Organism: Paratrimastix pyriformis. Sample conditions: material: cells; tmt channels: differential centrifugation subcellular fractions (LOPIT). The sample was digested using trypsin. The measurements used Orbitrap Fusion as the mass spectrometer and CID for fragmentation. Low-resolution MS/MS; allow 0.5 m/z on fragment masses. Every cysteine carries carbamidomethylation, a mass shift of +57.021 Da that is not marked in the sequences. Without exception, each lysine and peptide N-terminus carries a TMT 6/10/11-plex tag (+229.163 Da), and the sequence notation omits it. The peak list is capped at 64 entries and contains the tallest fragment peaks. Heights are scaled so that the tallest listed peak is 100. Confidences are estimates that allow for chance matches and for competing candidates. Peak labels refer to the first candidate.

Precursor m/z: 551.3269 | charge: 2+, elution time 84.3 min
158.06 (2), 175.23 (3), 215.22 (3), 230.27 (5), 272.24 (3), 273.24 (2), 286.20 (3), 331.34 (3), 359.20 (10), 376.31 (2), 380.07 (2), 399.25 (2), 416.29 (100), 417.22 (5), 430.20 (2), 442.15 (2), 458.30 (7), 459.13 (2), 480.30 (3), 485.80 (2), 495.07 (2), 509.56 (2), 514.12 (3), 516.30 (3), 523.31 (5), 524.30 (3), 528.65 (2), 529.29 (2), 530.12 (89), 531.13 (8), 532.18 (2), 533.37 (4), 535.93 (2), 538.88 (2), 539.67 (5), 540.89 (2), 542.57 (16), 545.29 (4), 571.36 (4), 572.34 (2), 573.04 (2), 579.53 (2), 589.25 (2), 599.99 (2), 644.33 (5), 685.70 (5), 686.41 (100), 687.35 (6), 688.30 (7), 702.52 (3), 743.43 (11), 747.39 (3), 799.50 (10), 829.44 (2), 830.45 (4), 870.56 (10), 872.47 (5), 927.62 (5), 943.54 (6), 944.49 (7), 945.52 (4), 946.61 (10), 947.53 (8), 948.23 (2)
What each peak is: y1 at 175.23, y2-NH3 at 215.22, y3-NH3 at 286.20, a1 at 331.34, b1 at 359.20, y4-NH3 at 399.25, y4 at 416.29, y4 13C at 417.22, b2 at 458.30, b2 13C at 459.13, prec-H2O++ at 542.57, b3 at 571.36, b3 13C at 572.34, y6 at 644.33, b4 at 686.41, b4 13C at 687.35, y7 at 743.43, b5 at 799.50, b6 at 870.56, b7 at 927.62
Hits:
- EVLDIAGR | 0.99
Chemical formula: C45[13C]4H85N12[15N]O15
Calculated mass: 1100.6393 Da
Intensity explained: 57%
Species: Paratrimastix pyriformis
Neutral mass: 1100.639 Da
Order not fixed by the main ion series: none